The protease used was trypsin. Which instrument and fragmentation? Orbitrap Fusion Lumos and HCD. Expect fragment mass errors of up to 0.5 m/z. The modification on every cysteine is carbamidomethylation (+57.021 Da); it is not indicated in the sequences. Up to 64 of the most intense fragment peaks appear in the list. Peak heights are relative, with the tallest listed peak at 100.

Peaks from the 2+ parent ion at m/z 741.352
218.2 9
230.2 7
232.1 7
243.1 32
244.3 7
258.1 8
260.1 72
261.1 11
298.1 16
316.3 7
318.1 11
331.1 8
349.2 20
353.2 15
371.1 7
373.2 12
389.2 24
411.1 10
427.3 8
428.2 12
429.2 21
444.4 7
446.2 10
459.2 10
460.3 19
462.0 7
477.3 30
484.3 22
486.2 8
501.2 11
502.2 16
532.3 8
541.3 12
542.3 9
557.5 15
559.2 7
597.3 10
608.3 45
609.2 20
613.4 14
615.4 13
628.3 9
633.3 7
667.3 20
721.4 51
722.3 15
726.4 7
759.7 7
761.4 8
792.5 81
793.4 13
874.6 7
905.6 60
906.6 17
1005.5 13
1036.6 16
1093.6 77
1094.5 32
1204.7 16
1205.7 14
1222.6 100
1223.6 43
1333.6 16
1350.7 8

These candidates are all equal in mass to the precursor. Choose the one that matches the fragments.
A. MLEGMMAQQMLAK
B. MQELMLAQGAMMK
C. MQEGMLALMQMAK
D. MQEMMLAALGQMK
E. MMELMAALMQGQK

C, peptide MQEGMLALMQMAK. Matched b and y ions by option: 5 for A, 8 for B, 17 for C, 7 for D and 2 for E.

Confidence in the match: firm, 99%
Marked peaks: y2+ at 218.2; a2+ at 232.1; b2-NH3+ at 243.1; b2+ at 260.1; y3-H2O+ at 331.1; y3+ at 349.2; b3-H2O+ at 371.1; b3+ at 389.2; b4-H2O+ at 428.2; b4-NH3+ at 429.2; b4+ at 446.2; y4-H2O+ at 459.2; y4-NH3+ at 460.3; y4+ at 477.3; b5-H2O+ at 559.2; y5+ at 608.3; y5+ iso1 at 609.2; y6+ at 721.4; y6+ iso1 at 722.3; b7+ at 761.4; y7+ at 792.5; y7+ iso1 at 793.4; b8+ at 874.6; y8+ at 905.6; y8+ iso1 at 906.6; b9+ at 1005.5; y9+ at 1036.6; y10+ at 1093.6; y10+ iso1 at 1094.5; y11+ at 1222.6; y11+ iso1 at 1223.6; y12-NH3+ at 1333.6; y12+ at 1350.7